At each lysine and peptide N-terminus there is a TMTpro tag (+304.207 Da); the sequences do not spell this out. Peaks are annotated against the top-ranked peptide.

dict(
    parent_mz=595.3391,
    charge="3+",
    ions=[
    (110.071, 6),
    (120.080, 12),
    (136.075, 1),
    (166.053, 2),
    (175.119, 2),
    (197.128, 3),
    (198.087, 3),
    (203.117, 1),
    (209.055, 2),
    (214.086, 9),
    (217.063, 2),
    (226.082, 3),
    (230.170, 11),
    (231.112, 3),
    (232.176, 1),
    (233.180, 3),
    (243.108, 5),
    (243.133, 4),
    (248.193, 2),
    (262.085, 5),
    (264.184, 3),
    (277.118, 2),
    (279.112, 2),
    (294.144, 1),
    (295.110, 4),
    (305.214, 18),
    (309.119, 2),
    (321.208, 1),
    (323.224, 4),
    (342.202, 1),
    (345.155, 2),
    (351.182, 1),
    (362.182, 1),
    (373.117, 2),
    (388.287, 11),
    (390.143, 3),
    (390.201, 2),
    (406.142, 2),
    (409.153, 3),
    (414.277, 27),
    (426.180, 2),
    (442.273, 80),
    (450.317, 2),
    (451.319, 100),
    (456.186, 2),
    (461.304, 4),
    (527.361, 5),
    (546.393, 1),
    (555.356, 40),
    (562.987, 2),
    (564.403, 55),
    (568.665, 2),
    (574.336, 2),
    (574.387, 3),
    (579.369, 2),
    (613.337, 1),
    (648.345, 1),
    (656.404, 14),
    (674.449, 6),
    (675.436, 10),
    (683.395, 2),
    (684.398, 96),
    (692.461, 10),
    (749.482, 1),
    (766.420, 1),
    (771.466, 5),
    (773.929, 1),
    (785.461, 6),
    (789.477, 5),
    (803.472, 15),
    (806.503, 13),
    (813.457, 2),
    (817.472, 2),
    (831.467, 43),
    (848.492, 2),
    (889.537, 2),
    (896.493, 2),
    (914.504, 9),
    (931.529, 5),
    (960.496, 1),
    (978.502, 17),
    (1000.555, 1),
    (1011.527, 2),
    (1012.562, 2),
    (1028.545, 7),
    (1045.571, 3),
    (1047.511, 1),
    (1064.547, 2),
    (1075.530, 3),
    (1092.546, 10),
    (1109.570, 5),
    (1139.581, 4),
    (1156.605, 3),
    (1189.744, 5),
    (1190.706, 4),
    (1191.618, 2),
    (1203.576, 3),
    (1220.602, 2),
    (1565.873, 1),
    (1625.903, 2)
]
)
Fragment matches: y1 +K 451.319 | y2 +L 564.403 | y3 +Q 692.461 | y4 +N 806.503 | b1 +H 442.273 | b2 +L 555.356 | b3 +E 684.398 | b4 +F 831.467 | b5 +M[Oxidation] 978.502 | b6 +N 1092.546 | b7 +Q 1220.602 | y2-H2O 546.393 | y3-H2O 674.449 | y3-NH3 675.436 | y4-NH3 789.477 | y5-CH4SO 889.537 | b4-H2O 813.457 | b5-CH4SO 914.504 | b5-H2O 960.496 | b6-CH4SO 1028.545 | b7-CH4SO 1156.605 | b7-NH3 1203.576 | a1 414.277 | a2 527.361 | a3 656.404 | a4 803.472 | a6 1064.547 | internal-NQ 243.108 | internal-LE 243.133 | internal-M[Oxidation]N 262.085 | internal-EF 277.118 | internal-FM[Oxidation] 295.110 | internal-M[Oxidation]NQ 390.143 | internal-LEF 390.201 | internal-FM[Oxidation]N 409.153 | H immonium 110.071 | F immonium 120.080 | cleaved tag 305.214
Interpretation: HLEFM[Oxidation]NQLK (99%)
Error: +0.4 ppm
Share of listed intensity explained: 79%
Precursor neutral mass: 1782.995 Da

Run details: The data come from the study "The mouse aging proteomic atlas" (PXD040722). Organism of origin: Mus musculus. Recorded for this sample: strain: C57BL/6J; genotype: wild type; mixed in run: ages 6, 15, 24 and 30 months. Protease used: trypsin. Acquisition instrument: Orbitrap Fusion Lumos.